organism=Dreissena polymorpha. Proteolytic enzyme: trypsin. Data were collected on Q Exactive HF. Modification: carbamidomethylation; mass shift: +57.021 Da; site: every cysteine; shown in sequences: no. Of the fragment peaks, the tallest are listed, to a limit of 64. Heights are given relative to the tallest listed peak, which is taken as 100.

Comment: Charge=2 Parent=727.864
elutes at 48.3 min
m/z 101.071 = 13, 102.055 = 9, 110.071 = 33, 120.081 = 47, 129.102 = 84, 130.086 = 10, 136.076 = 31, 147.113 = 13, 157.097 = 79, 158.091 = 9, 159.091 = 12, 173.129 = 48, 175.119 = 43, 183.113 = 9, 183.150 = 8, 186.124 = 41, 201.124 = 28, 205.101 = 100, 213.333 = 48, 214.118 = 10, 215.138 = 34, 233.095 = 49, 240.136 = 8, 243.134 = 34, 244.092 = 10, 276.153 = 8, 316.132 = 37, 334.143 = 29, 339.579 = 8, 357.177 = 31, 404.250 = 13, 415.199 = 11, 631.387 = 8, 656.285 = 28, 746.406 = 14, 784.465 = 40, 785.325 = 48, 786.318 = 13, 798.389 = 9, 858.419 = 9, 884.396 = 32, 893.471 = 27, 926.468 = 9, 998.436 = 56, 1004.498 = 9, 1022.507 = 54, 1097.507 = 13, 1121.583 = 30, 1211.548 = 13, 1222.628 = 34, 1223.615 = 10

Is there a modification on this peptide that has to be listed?
Negative.

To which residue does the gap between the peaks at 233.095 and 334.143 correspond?
Gap 101.048: threonine (T), residue mass 101.048.

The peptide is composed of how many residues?
A total of 12 residues.

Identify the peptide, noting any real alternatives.
TMTVEFDNLKEK
Reliability: confident, 99%

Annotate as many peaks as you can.
102.06: E immonium | 120.08: F immonium | 129.10: y1-H2O+ | 130.09: y1-NH3+ | 147.11: y1+ | 205.10: a2+ | 233.10: b2+ | 276.15: y2+ | 316.13: b3-H2O+ | 334.14: b3+ | 404.25: y3+ | 415.20: b4-H2O+ | 746.41: y6+ | 893.47: y7+ | 1004.50: y8-H2O+ | 1022.51: y8+ | 1121.58: y9+ | 1222.63: y10+
Probably co-isolated: IENVNVESYACR [z=2] - 175.12: y1+ | 243.13: b2+ | 357.18: b3+ | 656.29: y5+ | 785.33: y6+ | 884.40: y7+ | 998.44: y8+ | 1097.51: y9+ | 1211.55: y10+